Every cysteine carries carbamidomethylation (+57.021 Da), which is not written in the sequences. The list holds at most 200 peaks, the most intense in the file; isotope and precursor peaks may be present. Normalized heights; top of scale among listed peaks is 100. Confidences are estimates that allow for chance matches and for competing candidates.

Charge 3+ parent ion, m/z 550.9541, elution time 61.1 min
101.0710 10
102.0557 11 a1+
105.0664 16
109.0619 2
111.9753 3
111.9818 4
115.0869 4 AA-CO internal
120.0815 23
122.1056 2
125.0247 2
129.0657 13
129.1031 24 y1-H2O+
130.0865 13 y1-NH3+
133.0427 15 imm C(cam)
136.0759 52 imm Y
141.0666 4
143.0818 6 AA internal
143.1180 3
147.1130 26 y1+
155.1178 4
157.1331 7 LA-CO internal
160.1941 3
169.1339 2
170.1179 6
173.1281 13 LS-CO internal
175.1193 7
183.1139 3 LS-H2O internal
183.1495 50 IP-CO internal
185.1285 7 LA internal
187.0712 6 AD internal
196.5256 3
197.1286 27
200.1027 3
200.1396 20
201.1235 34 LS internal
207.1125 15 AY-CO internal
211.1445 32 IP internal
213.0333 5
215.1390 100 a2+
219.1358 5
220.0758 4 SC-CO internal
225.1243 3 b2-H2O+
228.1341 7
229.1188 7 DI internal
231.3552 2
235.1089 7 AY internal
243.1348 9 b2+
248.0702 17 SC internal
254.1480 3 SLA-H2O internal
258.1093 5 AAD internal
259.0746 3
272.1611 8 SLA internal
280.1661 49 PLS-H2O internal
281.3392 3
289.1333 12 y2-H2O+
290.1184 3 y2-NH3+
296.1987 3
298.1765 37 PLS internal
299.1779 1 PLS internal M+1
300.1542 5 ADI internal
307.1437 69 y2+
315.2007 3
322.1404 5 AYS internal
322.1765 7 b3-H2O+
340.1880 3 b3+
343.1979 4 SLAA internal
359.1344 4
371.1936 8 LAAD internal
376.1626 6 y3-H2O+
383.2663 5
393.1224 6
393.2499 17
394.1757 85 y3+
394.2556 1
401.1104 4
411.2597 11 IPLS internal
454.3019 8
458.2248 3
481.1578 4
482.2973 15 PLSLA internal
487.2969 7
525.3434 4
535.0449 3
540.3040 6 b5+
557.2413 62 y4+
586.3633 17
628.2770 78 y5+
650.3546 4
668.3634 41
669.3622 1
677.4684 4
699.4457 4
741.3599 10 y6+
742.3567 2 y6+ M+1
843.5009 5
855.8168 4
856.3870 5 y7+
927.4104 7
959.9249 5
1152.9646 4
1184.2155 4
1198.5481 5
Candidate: EIPLSLAADIAYSCK, 0.99
Modified residues: only the fixed ones
Error: +4.2 ppm
Explained intensity: 73%
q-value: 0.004
Cleavage: one end was not made by the enzyme
Residues the ladder does not order: E1-I2, L4-S5, L6-A8

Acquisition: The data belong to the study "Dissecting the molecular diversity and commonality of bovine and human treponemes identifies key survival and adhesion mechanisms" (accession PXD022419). Conditions of this sample: organism: Treponema pedis; material: cell pellet. The peptides come from proteins digested with trypsin. Acquired on Q Exactive.